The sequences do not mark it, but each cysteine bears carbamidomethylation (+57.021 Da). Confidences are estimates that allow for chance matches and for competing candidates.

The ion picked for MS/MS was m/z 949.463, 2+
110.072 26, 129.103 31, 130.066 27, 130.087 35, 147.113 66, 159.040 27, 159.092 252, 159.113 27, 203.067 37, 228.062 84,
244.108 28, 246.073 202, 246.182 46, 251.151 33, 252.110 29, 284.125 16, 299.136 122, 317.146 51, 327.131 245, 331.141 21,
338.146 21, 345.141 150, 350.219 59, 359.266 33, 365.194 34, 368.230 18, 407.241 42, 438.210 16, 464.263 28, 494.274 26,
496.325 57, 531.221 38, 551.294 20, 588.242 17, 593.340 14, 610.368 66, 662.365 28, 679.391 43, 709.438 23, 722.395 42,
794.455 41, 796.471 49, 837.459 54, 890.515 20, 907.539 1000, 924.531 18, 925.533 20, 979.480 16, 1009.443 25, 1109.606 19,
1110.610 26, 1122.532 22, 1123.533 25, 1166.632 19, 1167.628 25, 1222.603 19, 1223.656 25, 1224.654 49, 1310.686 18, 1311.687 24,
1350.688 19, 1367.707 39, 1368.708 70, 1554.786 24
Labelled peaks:
immonium H: 110.072
y_1-H2O: 129.103
y_1-NH3: 130.087
y_1: 147.113
b_1: 159.040
immonium W: 159.092
b_2-H2O: 228.062
int(WG): 244.108
b_2: 246.073
y_2: 246.182
int(HL): 251.151
int(NH): 252.110
a_3: 317.146
b_3-H2O: 327.131
int(WGS): 331.141
b_3: 345.141
int(HLV): 350.219
y_3: 359.266
int(NHL): 365.194
int(SVNH): 438.210
int(VNHL): 464.263
y_4: 496.325
b_4: 531.221
b_5: 588.242
y_5-NH3: 593.340
y_5: 610.368
y_6: 709.438
y_7: 796.471
y_8: 924.531
y_8 M+1: 925.533
y_10: 1109.606
y_10 M+1: 1110.610
y_11: 1166.632
y_11 M+1: 1167.628
y_12: 1223.656
y_13: 1310.686
y_13 M+1: 1311.687
y_14-NH3: 1350.688
y_14: 1367.707
Best match: [Carbamyl]-DSVWGSGGGQQSVNHLVK
Confidence: confident, 99%
Formula: C80H124N26O28
Theoretical neutral mass: 1896.9078 Da
Matched intensity: 52%
Protein: Programmed cell death protein 4 (PDCD4, Q53EL6)
Location: 312-329
Protein's organism: Homo sapiens

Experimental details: Sample from Homo sapiens. Sample conditions: clinical group: histologically normal; time: adult; material: CD4+ T cells; extract: basic reversed-phase peptide fractionation; method: basic reversed-phase fractionation, LTQ Orbitrap Velos; fraction: 05. The protease used was trypsin. Fragmentation mode: HCD.